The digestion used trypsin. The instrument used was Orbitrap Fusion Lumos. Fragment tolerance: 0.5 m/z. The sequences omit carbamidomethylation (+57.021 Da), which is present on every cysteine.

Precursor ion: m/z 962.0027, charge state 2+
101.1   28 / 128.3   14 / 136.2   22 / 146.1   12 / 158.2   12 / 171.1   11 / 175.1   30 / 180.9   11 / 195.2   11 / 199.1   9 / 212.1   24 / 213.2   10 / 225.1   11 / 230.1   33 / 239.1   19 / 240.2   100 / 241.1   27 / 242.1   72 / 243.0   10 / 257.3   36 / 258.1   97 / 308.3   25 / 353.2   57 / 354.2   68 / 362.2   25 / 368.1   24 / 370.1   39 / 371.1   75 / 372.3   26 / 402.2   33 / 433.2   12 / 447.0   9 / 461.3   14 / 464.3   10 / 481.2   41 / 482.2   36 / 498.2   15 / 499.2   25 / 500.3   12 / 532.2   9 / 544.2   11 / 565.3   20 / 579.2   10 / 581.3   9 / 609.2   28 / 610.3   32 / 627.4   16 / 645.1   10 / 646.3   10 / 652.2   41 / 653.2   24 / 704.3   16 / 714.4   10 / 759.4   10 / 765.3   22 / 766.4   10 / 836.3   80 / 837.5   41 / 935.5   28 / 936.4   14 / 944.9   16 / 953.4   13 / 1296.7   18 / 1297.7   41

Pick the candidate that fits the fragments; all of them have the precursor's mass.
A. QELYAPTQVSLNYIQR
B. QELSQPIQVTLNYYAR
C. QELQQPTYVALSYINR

Final answer: C, QELQQPTYVALSYINR.

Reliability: 99%
Ions assigned: 101.1: a1 | 136.2: imm. Y | 175.1: y1 | 230.1: a2 | 258.1: b2 | 353.2: b3-H2O | 354.2: b3-NH3 | 371.1: b3 | 372.3: b3 iso1 | 402.2: y3 | 481.2: b4-H2O | 499.2: b4 | 565.3: y4 | 609.2: b5-H2O | 610.3: b5-NH3 | 627.4: b5 | 652.2: y5 | 765.3: y6 | 766.4: y6 iso1 | 836.3: y7 | 837.5: y7 iso1 | 935.5: y8 | 936.4: y8 iso1 | 1296.7: y11